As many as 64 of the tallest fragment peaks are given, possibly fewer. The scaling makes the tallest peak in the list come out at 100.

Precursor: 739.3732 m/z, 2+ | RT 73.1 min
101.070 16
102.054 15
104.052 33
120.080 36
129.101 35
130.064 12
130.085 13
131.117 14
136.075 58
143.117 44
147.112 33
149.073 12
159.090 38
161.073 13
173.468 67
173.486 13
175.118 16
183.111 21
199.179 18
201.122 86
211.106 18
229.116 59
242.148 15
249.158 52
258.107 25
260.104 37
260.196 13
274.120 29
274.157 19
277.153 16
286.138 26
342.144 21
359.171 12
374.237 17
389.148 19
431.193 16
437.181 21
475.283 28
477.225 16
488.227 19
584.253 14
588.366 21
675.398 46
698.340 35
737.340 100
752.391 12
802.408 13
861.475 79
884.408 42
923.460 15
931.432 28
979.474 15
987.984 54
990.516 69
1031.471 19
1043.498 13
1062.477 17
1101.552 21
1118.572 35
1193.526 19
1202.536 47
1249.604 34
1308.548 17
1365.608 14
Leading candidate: EVMQEWSLTNIK (99%)
PTMs: none | Molecular formula: C65H104N16O21S | Theoretical neutral mass: 1476.7283 Da | Share of listed intensity explained: 41% | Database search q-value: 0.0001 | Organism: Labeo rohita | Order not shown by the fragments: E1-V2
Ions assigned: 101.07 (immonium Q), 102.05 (a1), 104.05 (immonium M), 129.10 (y1-H2O), 130.09 (y1-NH3), 147.11 (y1), 159.09 (immonium W), 201.12 (a2), 211.11 (b2-H2O), 229.12 (b2), 260.20 (y2), 342.14 (b3-H2O), 359.17 (int. VMQ), 374.24 (y3), 389.15 (int. MQE), 475.28 (y4), 588.37 (y5), 675.40 (y6), 861.48 (y7), 990.52 (y8), 1101.55 (y9-NH3), 1118.57 (y9), 1249.60 (y10)

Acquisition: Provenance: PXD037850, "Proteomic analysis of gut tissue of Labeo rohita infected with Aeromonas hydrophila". Source organism: Labeo rohita. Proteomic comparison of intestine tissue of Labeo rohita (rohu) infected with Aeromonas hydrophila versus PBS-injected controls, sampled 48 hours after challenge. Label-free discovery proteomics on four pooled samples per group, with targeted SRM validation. enzyme=trypsin. Instrument = Orbitrap Fusion; fragmentation = HCD.